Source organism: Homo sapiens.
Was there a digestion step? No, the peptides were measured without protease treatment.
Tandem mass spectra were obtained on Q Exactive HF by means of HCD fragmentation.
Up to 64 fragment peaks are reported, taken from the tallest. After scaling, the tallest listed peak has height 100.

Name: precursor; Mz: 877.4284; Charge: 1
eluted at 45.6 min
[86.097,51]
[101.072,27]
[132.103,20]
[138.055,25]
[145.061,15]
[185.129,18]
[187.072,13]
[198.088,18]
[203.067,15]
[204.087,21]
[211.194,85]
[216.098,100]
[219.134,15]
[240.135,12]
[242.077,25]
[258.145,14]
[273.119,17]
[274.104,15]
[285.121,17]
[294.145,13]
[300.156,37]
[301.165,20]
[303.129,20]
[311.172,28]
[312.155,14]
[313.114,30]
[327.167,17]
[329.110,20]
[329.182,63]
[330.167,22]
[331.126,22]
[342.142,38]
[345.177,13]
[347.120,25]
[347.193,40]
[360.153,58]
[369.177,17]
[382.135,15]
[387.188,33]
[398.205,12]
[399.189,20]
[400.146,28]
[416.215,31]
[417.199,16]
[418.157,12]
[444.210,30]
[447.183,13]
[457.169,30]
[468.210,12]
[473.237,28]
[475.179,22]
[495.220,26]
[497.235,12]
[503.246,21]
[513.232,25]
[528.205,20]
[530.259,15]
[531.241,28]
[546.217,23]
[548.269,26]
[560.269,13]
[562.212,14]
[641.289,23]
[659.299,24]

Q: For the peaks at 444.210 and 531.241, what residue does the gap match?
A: The residue matching the gap of 87.031 is serine (S), residue mass 87.032.

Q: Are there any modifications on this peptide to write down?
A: No, there is none to report.

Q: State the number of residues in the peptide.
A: It has 9 residues.

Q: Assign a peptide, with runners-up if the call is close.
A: IADSGSQSL (confidence 0.99)

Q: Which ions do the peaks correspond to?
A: {"329.182": "y(3)-H2O", "360.153": "int SGSQ", "86.097": "imm(L/I)", "347.193": "y(3)", "300.156": "b(3)", "387.188": "b(4)", "416.215": "y(4)-H2O", "444.210": "b(5)", "473.237": "y(5)-H2O", "531.241": "b(6)", "101.072": "imm(Q)", "513.232": "b(6)-H2O", "347.120": "int DSGS", "659.299": "b(7)", "641.289": "b(7)-H2O", "331.126": "int ADSG", "503.246": "a(6)", "303.129": "int SQS", "132.103": "y(1)", "185.129": "b(2)", "369.177": "b(4)-H2O", "285.121": "int SQS-H2O", "273.119": "int GSQ", "417.199": "y(4)-NH3", "274.104": "int ADS", "219.134": "y(2)", "560.269": "y(6)-H2O"}

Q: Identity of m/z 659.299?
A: The signal at m/z 659.299 corresponds to b(7), namely the first 7 residues (IADSGSQ), charge 1+.

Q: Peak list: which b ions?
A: b2, b3, b4, b5, b6 and b7.

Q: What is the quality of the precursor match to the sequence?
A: The theoretical m/z is 877.4262, which gives an error of +2.6 ppm.

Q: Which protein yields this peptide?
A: GREB1-like protein (GREB1L, Q9C091), residues 688 to 696.